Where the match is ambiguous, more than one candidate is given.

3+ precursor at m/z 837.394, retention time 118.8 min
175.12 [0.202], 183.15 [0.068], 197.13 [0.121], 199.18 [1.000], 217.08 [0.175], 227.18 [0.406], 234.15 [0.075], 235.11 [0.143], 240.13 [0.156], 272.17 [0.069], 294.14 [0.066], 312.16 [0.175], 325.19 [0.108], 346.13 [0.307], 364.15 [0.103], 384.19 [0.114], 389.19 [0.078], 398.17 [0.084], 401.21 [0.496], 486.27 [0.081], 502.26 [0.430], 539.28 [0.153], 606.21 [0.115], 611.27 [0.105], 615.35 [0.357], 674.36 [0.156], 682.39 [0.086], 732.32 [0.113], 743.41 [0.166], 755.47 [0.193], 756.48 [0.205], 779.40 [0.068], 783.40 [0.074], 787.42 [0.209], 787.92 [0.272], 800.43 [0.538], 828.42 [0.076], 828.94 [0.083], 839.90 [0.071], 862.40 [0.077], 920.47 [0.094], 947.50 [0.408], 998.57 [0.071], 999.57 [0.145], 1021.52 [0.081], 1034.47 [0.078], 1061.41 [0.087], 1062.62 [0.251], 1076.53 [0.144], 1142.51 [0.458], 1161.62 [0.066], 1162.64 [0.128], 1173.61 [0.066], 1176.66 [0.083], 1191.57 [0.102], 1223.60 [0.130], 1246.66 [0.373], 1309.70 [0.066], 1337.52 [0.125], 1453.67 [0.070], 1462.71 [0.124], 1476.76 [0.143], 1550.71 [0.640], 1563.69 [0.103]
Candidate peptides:
  LISEEMEKPDDFEFGQLTPER [0.99]
Formula: C110H168N26O39S | Monoisotopic mass: 2509.1683 Da | Intensity explained: 56% | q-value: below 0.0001 | Protein match: Heat stress transcription factor A-8 (HSFA8, Q9S7U5)
Peak assignments:
y1	175.12
y3	401.21
y4	502.26
y5	615.35
y6	743.41
y7	800.43
y8	947.50
y9	1076.53
y10	1223.60
y12	1453.67
y13	1550.71
y14^2+	839.90
y17^2+	1034.47
y19^2+	1142.51
b2	227.18
b13	1563.69
y3-17	384.19
y7-17	783.40
a2	199.18
SE internal	217.08
SEE internal	346.13
MEK internal	389.19

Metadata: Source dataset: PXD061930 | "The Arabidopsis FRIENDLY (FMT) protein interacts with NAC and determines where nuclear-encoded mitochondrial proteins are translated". The sample comes from Arabidopsis thaliana. The study asks which proteins are near the Arabidopsis FRIENDLY (FMT) protein during translation, using TurboID proximity labelling. Seedlings expressing Turbo-FMT or the Turbo-YFP control were labelled with biotin, with or without prior cycloheximide to block translation. Biotinylated proteins were purified and identified by LC-MS/MS. The sample: material: seedlings; time: 8 days growth, 6 h biotin labelling; medium: liquid medium; extract: streptavidin-purified biotinylated proteins, on-bead trypsin digest. Digestion of the proteins employed trypsin. Acquisition was done on Q Exactive Plus.